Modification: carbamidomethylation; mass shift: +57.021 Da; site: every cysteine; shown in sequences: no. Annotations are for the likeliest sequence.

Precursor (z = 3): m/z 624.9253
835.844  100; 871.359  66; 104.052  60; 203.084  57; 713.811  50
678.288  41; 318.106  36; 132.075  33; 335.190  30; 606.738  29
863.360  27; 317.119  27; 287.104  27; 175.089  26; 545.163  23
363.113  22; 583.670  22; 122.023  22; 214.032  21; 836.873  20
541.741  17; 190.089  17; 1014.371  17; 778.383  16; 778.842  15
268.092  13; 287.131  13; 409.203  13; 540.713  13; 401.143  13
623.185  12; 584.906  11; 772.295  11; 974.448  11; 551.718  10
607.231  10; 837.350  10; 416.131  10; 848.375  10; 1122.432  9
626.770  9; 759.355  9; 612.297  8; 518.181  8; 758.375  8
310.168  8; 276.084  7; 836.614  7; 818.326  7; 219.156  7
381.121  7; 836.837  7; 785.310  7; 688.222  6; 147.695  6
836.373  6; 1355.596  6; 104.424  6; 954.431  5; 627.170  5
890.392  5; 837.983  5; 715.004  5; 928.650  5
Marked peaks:
335.190 y3
759.355 y7
541.741 y10 2+
678.288 y13 2+
713.811 y14 2+
835.844 y16 2+
871.359 y17 2+
203.084 b2
318.106 b3
518.181 b5
612.297 y6-H2O
175.089 a2
104.052 imm(M)
Interpretation: MADEAGSEADHEGTHSTK
P(correct): 90%
Runners-up: -
Calculated mass: 1871.7592 Da | Share of listed intensity explained: 44% | Cleavages seen: 8 of 17 | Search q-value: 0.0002 | From protein: Fibrinogen alpha chain (FGA, P02671) | Organism: Homo sapiens

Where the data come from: Species sampled: Homo sapiens. Recorded for this sample: strain: HepaRG; material: differentiated HepaRG cells; genotype: vector control. Proteins were digested with trypsin. MS/MS acquired on 6550 iFunnel Q-TOF LC/MS.